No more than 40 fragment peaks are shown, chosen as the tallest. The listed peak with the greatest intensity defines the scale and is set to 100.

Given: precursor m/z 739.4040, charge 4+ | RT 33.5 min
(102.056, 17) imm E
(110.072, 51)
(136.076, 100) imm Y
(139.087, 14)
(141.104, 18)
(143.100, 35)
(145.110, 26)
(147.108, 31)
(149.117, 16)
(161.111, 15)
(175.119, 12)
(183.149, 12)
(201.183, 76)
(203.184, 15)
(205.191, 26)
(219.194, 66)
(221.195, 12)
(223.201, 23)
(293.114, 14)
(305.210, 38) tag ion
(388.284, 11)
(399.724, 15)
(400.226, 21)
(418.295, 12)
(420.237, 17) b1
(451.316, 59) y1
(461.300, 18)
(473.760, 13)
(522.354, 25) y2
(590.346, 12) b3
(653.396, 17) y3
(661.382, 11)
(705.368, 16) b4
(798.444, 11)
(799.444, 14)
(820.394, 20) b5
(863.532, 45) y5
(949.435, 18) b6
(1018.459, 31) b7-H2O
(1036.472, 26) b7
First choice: [iTRAQ8plex]-DGIDDESYEAIFK[iTRAQ8plex]PIMAK[iTRAQ8plex]
Probability correct: 99%
Other possibilities: nothing close
Mods: an iTRAQ 8-plex tag on the N-terminus, an iTRAQ 8-plex tag on K13 and an iTRAQ 8-plex tag on K18 | Calculated monoisotopic mass: 2953.5875 Da | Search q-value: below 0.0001

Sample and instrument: This one is from Acanthochromis polyacanthus. Recorded for this sample: material: whole brain; time: juvenile, 5 weeks old; extract: protein, tryptic peptides, SCX fractionated; mixed channels: control and elevated CO2 (short-term, long-term, inter-generational) for sensitive and tolerant parental phenotypes. Enzymatic digestion was performed using trypsin. Spectra from Q Exactive HF.